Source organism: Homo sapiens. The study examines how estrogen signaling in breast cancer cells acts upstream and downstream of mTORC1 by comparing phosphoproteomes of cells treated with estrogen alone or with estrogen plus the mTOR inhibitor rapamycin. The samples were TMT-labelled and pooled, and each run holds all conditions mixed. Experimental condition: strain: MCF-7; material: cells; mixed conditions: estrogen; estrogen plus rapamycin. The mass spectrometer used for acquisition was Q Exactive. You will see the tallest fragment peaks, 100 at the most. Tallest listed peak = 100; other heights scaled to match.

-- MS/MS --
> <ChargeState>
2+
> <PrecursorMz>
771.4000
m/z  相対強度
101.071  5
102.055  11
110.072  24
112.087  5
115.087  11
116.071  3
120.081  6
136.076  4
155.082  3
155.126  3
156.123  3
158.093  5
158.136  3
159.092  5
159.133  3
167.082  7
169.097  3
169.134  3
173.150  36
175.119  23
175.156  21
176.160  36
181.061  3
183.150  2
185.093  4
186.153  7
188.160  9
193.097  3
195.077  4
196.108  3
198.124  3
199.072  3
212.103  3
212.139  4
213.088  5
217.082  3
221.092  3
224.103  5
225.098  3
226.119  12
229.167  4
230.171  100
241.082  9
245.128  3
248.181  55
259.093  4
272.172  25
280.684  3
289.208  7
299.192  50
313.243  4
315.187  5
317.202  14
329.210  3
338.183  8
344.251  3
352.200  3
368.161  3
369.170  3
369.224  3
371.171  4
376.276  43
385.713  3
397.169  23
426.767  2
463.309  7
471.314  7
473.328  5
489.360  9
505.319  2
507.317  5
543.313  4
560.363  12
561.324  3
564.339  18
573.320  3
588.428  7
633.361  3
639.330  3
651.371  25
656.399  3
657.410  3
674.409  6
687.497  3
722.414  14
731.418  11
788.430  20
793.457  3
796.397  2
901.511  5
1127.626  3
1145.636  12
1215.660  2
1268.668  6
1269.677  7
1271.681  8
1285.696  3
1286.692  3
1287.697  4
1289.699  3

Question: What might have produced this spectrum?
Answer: [+229.1629]-S[+79.9663]PFLHSGMK[+229.1629]
How sure: 0.99
Also possible: none close

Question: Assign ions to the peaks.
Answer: intact tag 230.171, y1 376.276, y4 651.371, imm(H) 110.072, b1 397.169, y5 788.430, y3 564.339, p-H3PO4^2+ 722.414, y8 1145.636, internal LHS 338.183, imm(F) 120.081, y2 507.317, y6 901.511, b3-H3PO4 543.313, a1 369.170, y4-H2O 633.361, y5-H2O^2+ 385.713, b5-H3PO4 793.457, y8-H2O 1127.626, internal PFLHSG 639.330, b4-H3PO4 656.399, y8^2+ 573.320